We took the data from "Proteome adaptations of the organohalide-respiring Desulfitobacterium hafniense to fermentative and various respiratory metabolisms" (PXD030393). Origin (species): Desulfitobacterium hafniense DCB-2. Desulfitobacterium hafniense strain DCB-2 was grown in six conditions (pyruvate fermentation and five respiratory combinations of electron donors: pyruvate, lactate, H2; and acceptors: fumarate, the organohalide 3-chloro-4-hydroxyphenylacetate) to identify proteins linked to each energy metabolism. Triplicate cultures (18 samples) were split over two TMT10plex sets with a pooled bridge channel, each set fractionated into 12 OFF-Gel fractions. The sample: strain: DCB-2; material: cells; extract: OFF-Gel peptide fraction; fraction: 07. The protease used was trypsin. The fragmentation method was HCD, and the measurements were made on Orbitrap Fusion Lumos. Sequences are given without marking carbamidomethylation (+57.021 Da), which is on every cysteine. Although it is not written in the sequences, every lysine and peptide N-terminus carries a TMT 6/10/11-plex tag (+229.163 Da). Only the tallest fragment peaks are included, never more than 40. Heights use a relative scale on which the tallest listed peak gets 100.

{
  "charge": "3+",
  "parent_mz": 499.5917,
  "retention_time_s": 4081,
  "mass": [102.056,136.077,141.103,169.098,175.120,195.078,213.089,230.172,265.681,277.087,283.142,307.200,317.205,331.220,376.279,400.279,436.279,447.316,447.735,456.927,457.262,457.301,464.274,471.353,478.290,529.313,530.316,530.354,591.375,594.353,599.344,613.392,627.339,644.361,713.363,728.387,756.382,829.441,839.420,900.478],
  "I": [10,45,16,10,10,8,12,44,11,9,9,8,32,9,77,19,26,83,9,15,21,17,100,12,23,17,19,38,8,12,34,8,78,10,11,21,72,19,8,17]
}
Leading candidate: SFYEM(ox)M(ox)AK - 99%
Formula: C61[13C]8H107N11[15N]2O19S2
Theoretical neutral mass: 1495.7457 Da
Precursor error: +5.1 ppm
From protein: Ribonucleoside-diphosphate reductase (Dhaf_0267, B8G0R6)
Protein positions: 71-78
Protein's organism: Desulfitobacterium hafniense
Neutral mass: 1495.753 Da
Stretches of unproven order: none
Peak labels:
102.056  imm E
136.077  imm Y
230.172  whole tag
277.087  int. EM(ox)
317.205  b1
376.279  y1
436.279  a2
447.316  y2
464.274  b2
530.354  y3-64
594.353  y3
599.344  a3
627.339  b3
728.387  a4
756.382  b4
839.420  b5-64